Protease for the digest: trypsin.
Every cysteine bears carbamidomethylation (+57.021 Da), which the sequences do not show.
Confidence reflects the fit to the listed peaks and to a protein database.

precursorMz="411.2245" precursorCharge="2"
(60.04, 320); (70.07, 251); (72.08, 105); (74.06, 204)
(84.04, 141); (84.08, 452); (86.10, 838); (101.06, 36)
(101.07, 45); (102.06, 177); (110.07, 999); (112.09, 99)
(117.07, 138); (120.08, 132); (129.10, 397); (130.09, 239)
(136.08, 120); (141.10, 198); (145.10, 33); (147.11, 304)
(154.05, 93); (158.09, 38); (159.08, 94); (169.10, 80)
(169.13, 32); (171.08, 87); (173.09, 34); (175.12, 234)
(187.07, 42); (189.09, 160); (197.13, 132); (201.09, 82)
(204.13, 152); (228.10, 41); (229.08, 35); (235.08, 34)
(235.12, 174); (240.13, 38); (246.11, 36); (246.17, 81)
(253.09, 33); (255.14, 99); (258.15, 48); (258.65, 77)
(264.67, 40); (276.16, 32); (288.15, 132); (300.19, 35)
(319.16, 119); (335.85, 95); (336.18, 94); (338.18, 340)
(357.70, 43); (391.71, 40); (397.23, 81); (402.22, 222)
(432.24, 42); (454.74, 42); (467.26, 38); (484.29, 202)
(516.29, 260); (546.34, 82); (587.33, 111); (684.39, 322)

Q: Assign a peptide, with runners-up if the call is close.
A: HPAPFPR [90%]

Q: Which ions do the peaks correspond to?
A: [(70.07, "immonium P"), (110.07, "immonium H"), (112.09, "immonium R-NH3"), (120.08, "immonium F"), (158.09, "y1-NH3"), (175.12, "y1"), (235.12, "b2"), (255.14, "y2-NH3"), (258.65, "y4(2+)"), (288.15, "b3-H2O"), (402.22, "precursor-H2O(2+)"), (516.29, "y4"), (587.33, "y5"), (684.39, "y6")]

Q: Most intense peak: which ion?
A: m/z 110.07 is due to immonium H, that is, the immonium ion of histidine.

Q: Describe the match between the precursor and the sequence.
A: The m/z should be 411.2245 in theory, so the error is 0.0 ppm.